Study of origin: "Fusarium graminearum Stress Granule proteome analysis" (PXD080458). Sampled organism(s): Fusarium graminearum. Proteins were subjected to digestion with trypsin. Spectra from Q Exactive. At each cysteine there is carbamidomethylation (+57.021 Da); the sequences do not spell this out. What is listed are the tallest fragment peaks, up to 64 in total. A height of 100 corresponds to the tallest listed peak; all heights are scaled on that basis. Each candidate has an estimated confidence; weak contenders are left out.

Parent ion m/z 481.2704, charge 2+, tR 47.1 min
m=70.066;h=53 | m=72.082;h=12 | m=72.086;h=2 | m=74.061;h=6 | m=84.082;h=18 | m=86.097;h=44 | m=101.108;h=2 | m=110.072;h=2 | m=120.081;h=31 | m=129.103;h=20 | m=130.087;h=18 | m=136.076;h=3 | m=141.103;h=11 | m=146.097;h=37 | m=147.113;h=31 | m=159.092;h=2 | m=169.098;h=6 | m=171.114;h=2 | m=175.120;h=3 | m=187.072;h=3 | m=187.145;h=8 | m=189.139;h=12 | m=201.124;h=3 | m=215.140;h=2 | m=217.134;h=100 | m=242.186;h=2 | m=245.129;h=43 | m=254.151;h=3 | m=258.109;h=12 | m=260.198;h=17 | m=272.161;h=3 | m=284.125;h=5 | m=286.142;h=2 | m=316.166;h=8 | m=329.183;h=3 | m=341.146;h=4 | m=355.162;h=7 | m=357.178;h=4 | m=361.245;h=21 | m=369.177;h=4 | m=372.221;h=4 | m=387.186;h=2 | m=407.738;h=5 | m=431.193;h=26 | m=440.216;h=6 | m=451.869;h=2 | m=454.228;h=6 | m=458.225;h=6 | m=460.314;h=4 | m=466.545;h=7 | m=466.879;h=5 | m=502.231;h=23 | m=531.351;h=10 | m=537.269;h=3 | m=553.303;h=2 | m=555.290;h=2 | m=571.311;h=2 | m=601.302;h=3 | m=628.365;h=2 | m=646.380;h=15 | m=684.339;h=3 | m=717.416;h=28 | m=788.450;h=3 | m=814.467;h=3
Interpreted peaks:
- y(1), 147.113
- y(2), 260.198
- y(3), 361.245
- y(4), 460.314
- y(5), 531.351
- y(6), 646.380
- y(7), 717.416
- y(8), 788.450
- b(2), 245.129
- b(3), 316.166
- b(4), 431.193
- b(5), 502.231
- b(6), 601.302
- y(1)-H2O, 129.103
- y(1)-NH3, 130.087
- y(2)-H2O, 242.186
- y(6)-H2O, 628.365
- b(7)-H2O, 684.339
- a(1), 146.097
- a(2), 217.134
- int AV, 171.114
- int AD, 187.072
- int TL-CO, 187.145
- int VT, 201.124
- int TL, 215.140
- int AVT-H2O, 254.151
- int AAD, 258.109
- int AVT, 272.161
- int DAV, 286.142
- int ADAV, 357.178
- int DAVT, 387.186
- immonium V, 72.082
- immonium T, 74.061
- immonium K-NH3, 84.082
- immonium L/I, 86.097
- immonium K, 101.108
- immonium F, 120.081
Plausible peptides:
1. (+26)-FAADAVTLK 0.85
Mass error: -1.9 ppm
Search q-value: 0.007
Protein's organism: Gibberella zeae
Precursor neutral mass: 960.526 Da
Residues the ladder does not order: none